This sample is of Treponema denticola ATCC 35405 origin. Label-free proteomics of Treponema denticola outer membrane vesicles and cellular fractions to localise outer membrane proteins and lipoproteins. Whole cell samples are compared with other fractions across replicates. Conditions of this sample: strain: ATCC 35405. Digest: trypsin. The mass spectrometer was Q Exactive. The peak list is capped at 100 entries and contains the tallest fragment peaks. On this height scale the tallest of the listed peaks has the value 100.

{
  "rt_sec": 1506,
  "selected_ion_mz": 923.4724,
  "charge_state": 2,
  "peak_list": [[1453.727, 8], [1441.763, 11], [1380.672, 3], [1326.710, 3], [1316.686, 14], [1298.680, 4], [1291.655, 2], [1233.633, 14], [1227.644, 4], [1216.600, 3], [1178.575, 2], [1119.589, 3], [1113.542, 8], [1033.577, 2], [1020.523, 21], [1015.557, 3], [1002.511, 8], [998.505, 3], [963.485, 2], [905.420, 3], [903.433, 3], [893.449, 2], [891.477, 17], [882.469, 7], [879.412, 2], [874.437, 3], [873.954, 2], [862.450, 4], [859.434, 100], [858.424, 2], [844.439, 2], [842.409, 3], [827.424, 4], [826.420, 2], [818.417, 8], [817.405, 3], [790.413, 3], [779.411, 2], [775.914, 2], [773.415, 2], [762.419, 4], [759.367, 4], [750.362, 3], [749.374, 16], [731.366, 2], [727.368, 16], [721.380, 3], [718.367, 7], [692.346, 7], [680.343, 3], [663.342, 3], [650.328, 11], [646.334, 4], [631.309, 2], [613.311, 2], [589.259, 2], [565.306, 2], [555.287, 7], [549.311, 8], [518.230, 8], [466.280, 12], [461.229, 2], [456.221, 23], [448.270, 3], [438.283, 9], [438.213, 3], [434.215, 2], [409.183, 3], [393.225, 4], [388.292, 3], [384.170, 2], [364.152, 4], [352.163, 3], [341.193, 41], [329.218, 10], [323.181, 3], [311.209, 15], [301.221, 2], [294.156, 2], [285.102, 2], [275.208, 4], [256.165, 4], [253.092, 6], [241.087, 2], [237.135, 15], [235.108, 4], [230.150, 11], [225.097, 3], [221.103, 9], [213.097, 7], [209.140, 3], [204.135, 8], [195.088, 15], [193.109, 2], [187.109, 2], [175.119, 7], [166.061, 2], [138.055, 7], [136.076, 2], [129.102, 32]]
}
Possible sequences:
1. TKVHM[Oxidation]NVGTIGHVDHGK | 99%
Modifications: oxidation on M5
Precursor mass error: -0.7 ppm
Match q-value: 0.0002
Taxon: Treponema denticola
Neutral mass: 1844.930 Da
Order not shown by the fragments: T1-K2, G8-T9, G16-K17
Fragment assignments:
- y2, 204.135
- y3, 341.193
- y4, 456.221
- y5, 555.287
- y6, 692.346
- y7, 749.374
- y8, 862.450
- y10, 1020.523
- y11, 1119.589
- y12, 1233.633
- y13, 1380.672
- y14^2, 759.367
- b2, 230.150
- b3, 329.218
- b4, 466.280
- b5, 613.311
- b7, 826.420
- b12, 1291.655
- b12^2, 646.334
- y1-H2O, 129.102
- y2-NH3, 187.109
- y3-H2O, 323.181
- y4-H2O, 438.213
- y7-H2O, 731.366
- y8-H2O, 844.439
- y10-H2O, 1002.511
- y12-NH3, 1216.600
- y14-CH4SO, 1453.727
- y14-CH4SO^2, 727.368
- y14-H2O^2, 750.362
- b3-H2O, 311.209
- b4-H2O, 448.270
- b5-CH4SO, 549.311
- b10-CH4SO, 1033.577
- b14-CH4SO, 1441.763
- a3, 301.221
- a4, 438.283
- precursor-CH4SO^2, 891.477
- int GHV, 294.156
- int HVD, 352.163
- int VHM[Oxidation], 384.170
- int GHVD, 409.183